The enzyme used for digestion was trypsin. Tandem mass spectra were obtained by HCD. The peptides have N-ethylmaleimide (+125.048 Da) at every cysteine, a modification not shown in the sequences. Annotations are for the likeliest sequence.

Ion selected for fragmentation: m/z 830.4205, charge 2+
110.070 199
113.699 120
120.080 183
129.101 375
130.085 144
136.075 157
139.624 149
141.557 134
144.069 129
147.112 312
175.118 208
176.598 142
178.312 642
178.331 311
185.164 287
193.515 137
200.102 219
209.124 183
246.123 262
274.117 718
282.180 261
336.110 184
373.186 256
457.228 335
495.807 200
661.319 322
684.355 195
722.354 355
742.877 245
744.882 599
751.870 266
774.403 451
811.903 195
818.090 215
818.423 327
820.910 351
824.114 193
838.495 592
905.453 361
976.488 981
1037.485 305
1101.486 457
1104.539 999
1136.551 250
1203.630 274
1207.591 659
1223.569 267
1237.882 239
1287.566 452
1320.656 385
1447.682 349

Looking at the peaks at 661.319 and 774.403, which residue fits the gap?
The interval measures 113.084 and matches leucine or isoleucine (L/I), residue mass 113.084.

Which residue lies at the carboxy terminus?
Arginine, written R.

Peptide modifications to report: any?
None to report.

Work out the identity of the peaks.
175.118 [y1 +R] | 661.319 [y5] | 774.403 [y6 +I] | 905.453 [y7 +M] | 976.488 [y8 +A] | 1104.539 [y9 +Q] | 1203.630 [y10 +V] | 1447.682 [y12 +DE] | 457.228 [b4] | 684.355 [b6 +VQ] | 185.164 [a2] | 373.186 [int MIQ]

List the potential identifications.
VLDEVQAMIQETQR (firm, 99%)

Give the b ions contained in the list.
b4 and b6.

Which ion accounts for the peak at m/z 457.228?
m/z 457.228 is labelled b4, which refers to the first 4 residues (VLDE), charge 1+.

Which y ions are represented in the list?
y1, y5, y6, y7, y8, y9, y10 and y12.